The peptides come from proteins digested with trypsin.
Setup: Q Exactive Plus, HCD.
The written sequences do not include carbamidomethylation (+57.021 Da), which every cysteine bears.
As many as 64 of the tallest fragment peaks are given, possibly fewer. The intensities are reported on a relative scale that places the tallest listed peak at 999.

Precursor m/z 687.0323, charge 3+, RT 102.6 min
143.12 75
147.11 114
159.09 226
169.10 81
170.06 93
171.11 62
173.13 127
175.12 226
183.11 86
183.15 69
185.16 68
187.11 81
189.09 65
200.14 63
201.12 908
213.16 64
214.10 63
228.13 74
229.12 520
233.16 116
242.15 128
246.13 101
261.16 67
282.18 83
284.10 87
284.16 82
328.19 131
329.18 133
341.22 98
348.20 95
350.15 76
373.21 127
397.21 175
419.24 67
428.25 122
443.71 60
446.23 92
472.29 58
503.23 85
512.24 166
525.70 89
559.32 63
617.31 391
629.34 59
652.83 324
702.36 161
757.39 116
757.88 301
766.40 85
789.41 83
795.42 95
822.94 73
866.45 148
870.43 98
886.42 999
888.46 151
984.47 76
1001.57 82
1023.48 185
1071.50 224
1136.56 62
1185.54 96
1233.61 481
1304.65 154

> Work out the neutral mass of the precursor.
It comes to 2058.075 Da, via (m/z − 1.00728) × 3.

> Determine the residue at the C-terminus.
Arginine [R].

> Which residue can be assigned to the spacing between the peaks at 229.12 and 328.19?
gap=99.07; residue=valine (V); residue mass=99.07

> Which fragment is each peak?
143.12: internal VA-CO; 169.10: internal AP; 171.11: internal VA; 175.12: y1; 185.16: internal IV-CO; 187.11: internal VS; 200.14: internal QV-CO; 201.12: a2; 213.16: internal IV; 228.13: internal QV; 229.12: b2; 242.15: internal LQ; 282.18: internal APL; 328.19: b3; 329.18: internal SLQ; 341.22: internal LQV; 348.20: internal PLH; 397.21: b4-H2O; 419.24: internal APLH; 428.25: internal VSLQ; 443.71: y7²⁺; 503.23: y8-H2O²⁺; 512.24: y8²⁺; 617.31: y10²⁺; 629.34: y5; 652.83: y11²⁺; 702.36: y12²⁺; 757.39: y13-H2O²⁺; 757.88: y13-NH3²⁺; 766.40: y13²⁺; 822.94: y14²⁺; 866.45: y15²⁺; 886.42: y7; 1023.48: y8; 1136.56: y9; 1233.61: y10; 1304.65: y11

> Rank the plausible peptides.
DIVSLQVAPLHPCQQPTR (confidence 0.99)

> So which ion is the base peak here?
That peak, m/z 886.42, is y7: the last 7 residues (PCQQPTR), charge 1+.

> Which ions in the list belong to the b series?
b2 and b3.

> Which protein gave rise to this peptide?
F-box only protein 41 (Fbxo41, Q6NS60), residues 710 to 727.